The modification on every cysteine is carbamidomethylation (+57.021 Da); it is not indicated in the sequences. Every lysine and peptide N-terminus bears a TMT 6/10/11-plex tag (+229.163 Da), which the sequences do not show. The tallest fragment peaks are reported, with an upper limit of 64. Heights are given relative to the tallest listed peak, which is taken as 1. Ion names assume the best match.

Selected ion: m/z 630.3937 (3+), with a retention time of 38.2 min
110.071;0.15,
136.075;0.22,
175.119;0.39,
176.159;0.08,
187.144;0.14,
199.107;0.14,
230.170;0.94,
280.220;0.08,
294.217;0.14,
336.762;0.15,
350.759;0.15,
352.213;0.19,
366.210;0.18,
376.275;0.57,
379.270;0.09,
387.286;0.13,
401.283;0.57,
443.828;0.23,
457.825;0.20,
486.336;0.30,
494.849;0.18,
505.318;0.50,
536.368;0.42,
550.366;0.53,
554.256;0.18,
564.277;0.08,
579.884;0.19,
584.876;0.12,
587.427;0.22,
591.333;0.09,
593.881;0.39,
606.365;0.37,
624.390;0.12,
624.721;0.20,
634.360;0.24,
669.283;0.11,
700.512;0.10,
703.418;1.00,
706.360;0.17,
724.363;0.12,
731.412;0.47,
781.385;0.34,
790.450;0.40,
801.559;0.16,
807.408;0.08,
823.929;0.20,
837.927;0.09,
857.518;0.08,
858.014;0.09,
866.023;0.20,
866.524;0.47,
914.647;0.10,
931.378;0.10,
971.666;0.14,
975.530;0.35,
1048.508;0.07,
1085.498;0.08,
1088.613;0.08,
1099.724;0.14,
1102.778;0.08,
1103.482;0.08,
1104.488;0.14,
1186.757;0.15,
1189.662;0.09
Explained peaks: 376.275 y1, 505.318 y2, 606.365 y3, 703.418 y4, 352.213 y4^2+, 790.450 y5, 975.530 y7, 1088.613 y8, 1189.662 y9, 587.427 b1, 294.217 b1^2+, 700.512 b2, 350.759 b2^2+, 801.559 b3, 401.283 b3^2+, 914.647 b4, 457.825 b4^2+, 971.666 b5, 486.336 b5^2+, 1099.724 b6, 550.366 b6^2+, 1186.757 b7, 593.881 b7^2+, 584.876 b7-H2O^2+, 624.390 prec-H2O^3+, 624.721 prec-NH3^3+, 199.107 internal PT, 230.170 intact tag
Possible peptides:
#1 KITIGQSPTEK (confidence 99%)
Modifications: only the fixed ones
Elemental formula: C76[13C]12H152N17[15N]3O24
Calculated mass: 1888.1602 Da
Error: -0.5 ppm
Explained intensity: 57%
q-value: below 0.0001
Taxon: Mus musculus
Precursor neutral mass: 1888.159 Da

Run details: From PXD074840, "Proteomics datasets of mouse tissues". The biological source of the sample is Mus musculus. Experimental condition: strain: C57BL/6N; sex: male and female mixed in TMT set. The protein sample was treated with trypsin for digestion. Acquired on Orbitrap Exploris 240 with HCD.